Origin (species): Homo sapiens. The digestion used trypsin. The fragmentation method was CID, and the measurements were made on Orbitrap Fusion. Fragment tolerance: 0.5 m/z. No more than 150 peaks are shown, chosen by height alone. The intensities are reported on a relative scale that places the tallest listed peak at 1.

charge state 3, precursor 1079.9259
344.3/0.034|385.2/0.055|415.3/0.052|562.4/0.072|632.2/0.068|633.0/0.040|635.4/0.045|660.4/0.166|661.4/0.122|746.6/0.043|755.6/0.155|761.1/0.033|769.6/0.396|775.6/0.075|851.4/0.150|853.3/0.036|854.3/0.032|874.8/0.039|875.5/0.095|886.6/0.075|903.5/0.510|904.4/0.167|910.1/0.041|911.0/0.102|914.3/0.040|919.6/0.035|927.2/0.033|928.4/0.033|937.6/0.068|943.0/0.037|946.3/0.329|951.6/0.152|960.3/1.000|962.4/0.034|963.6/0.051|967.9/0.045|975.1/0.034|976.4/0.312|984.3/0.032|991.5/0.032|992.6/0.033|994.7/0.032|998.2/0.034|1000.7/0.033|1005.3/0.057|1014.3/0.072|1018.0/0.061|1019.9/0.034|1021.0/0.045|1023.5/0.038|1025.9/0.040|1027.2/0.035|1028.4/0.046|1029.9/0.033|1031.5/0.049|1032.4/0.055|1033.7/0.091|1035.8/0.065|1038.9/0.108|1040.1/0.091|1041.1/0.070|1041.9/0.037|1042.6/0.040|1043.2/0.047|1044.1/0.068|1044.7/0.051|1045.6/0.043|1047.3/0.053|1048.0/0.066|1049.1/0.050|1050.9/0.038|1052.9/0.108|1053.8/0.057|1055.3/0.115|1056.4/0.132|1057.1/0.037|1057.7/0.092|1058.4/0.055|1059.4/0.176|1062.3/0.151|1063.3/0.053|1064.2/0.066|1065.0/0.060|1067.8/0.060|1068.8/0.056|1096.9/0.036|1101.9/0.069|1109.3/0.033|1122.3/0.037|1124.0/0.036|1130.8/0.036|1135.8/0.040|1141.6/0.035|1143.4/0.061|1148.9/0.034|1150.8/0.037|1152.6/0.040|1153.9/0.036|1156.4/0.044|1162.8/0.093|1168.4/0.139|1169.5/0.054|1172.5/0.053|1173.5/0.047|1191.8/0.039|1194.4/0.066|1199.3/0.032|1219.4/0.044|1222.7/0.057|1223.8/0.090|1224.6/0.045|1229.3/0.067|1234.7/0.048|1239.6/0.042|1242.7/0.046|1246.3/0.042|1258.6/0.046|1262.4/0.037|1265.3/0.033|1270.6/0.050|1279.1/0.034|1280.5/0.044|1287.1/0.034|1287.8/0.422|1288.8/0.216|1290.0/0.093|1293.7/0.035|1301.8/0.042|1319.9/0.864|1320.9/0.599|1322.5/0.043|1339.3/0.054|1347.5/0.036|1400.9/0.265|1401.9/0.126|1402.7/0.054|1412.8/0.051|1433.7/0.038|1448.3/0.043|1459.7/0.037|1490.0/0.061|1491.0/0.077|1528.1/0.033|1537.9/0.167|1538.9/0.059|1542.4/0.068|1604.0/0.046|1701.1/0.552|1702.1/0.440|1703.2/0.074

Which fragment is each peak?
y8 = 1038.9; y10 +PS = 1222.7; y11 +P = 1319.9; y11 2+ = 660.4; y13 +GL = 1490.0; y14 +N = 1604.0; y15 +P = 1701.1; y15 2+ = 851.4; y16 2+ +H = 919.6; y17 2+ +L = 976.4; y18 2+ +D = 1033.7; y21 2+ +PTA = 1168.4; b1 +(tmt)-N = 344.3; b2 +A = 415.3; b3 +F = 562.4; b7 = 1000.7; b10 +TAD = 1287.8; b11 +L = 1400.9; b12 +H = 1537.9; b12 2+ = 769.6; b16 2+ = 960.3; b15 2+ or b6 = 903.5; b10 M+1 = 1288.8; y11 M+1 = 1320.9; b11 M+1 = 1401.9; b12 M+1 = 1538.9; y15 M+1 = 1702.1

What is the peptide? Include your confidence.
(tmt)-NAFVNQPTADLHPNGLPPSYTIILLFR
Match confidence: confident

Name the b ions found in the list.
b1, b2, b3, b7, b10, b11, b12 and b16.

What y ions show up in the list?
y8, y10, y11, y13, y14, y15, y16, y17, y18 and y21.